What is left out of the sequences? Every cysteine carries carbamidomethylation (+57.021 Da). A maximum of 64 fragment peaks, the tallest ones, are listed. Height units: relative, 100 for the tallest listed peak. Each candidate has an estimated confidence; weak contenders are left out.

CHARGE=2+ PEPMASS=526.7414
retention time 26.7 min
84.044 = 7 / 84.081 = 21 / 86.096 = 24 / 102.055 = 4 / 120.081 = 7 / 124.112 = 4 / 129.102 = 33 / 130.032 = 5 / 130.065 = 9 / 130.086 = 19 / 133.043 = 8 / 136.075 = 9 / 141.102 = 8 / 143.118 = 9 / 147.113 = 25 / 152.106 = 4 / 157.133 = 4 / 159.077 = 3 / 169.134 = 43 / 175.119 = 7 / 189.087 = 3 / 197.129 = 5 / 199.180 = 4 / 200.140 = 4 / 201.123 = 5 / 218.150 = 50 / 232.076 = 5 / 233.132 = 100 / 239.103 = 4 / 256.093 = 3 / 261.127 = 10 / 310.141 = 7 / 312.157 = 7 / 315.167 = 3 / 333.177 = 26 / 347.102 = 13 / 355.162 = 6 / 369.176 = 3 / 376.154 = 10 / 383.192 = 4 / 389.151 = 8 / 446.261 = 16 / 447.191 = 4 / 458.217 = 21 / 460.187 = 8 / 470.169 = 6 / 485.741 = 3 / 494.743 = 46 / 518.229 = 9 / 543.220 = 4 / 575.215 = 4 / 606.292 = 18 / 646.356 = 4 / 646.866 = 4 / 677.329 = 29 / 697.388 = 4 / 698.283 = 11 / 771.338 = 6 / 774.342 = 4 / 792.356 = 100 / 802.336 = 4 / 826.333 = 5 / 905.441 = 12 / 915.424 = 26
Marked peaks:
- y1 +K, 147.113
- y2 +A, 218.150
- y3 +D, 333.177
- y4 +I, 446.261
- y5 +C, 606.292
- y6 +A, 677.329
- y7 +D, 792.356
- y8 +I, 905.441
- b2 +M[+15.9949]I, 261.127
- b3 +D, 376.154
- b4 +A, 447.191
- y1-H2O, 129.102
- y1-NH3, 130.086
- y2-H2O, 200.140
- y2-NH3, 201.123
- y3-H2O, 315.167
- y7-H2O, 774.342
- b2-CH4SO, 197.129
- b3-CH4SO, 312.157
- b4-CH4SO, 383.192
- b5-CH4SO, 543.220
- b7-CH4SO, 771.338
- a2, 233.132
- parent-CH4SO++, 494.743
- parent-NH3++, 518.229
- internal AC, 232.076
- internal DAC, 347.102
- internal CID, 389.151
- internal IDAC, 460.187
- imm(K-NH3), 84.081
- imm(L/I), 86.096
- imm(C(cam)), 133.043
Best candidate: M[+15.9949]IDACIDAK (prob. 99%)
Precursor mass error: +0.4 ppm
Share of listed intensity explained: 72%
Bonds covered: 8 of 8
From protein: Vitamin K epoxide reductase domain-containing protein (KIW84_024406, A0A9D4YFM1)
Residues: 312-320
Protein's organism: Pisum sativum
Order taken from the database: none

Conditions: The material is from Lathyrus oleraceus. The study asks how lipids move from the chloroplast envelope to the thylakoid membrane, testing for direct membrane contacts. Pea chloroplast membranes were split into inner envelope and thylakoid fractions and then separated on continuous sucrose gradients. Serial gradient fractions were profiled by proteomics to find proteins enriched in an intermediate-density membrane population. The sample: material: chloroplast membrane fraction; extract: sucrose gradient membrane fraction, in-gel tryptic digest. Enzymatic digestion was performed using trypsin. Acquired on Orbitrap Eclipse.